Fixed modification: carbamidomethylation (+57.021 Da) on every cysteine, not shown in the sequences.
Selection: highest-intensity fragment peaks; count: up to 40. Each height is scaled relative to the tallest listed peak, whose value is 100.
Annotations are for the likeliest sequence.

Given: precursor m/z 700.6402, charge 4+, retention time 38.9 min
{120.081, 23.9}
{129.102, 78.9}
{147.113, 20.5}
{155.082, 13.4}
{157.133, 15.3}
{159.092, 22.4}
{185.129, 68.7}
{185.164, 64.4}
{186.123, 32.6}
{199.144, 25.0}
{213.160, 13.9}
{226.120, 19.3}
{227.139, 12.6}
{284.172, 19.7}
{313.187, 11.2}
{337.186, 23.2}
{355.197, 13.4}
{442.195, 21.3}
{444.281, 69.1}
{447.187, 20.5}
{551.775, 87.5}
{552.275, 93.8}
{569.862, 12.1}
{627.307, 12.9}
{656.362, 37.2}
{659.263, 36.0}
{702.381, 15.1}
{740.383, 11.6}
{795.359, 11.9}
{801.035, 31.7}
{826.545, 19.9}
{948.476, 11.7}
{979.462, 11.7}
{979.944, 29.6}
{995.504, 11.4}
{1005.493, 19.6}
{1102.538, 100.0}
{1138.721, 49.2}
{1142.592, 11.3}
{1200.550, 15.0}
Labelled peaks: y1-H2O at 129.102, y11 at 1138.721, a2 at 199.144, b3-H2O at 337.186, y1 at 147.113, y8 at 826.545, b3 at 355.197, b2 at 227.139, y11 2+ at 569.862
Top hit: (+26.02)-ISQVPTHDVGPYQNVPSKPVVILSAK (confidence 0.30); none of these (confidence 0.70)

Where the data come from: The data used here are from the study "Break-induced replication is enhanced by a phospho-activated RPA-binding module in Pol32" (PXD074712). Organisms in this study: Escherichia coli and Saccharomyces cerevisiae. enzyme=trypsin. The spectra come from Orbitrap Exploris 480, and fragmentation was by HCD.